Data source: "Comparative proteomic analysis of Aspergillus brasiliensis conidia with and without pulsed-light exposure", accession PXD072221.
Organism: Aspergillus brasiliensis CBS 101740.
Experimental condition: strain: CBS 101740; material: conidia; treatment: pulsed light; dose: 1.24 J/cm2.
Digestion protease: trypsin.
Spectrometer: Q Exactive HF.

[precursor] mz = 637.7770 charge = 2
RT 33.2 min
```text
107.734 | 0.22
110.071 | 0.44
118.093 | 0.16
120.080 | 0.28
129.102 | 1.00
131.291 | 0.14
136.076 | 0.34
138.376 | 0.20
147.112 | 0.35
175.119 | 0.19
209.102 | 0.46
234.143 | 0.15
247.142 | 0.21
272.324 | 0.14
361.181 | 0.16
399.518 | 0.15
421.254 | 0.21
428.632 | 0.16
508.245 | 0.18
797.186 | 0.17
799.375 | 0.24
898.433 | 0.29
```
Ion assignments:
120.080  F immonium
136.076  Y immonium
175.119  y1
361.181  y3
508.245  y4
799.375  y6
898.433  y7
Proposed peptide: NDM[+15.9949]VQYFGER, 99%
Mods: oxidation on M3
Molecular formula: C54H79N15O19S
Calculated monoisotopic mass: 1273.5397 Da
Error: -0.2 ppm
Matched intensity: 29%
Protein match: 5-methyltetrahydropteroyltriglutamate--homocysteine S-methyltransferase (ASPBRDRAFT_31046, A0A1L9UI03)
Position in protein: 505-514
Taxon: Aspergillus brasiliensis
Residues whose order the peaks leave open: N1-M3, Q5-Y6, G8-E9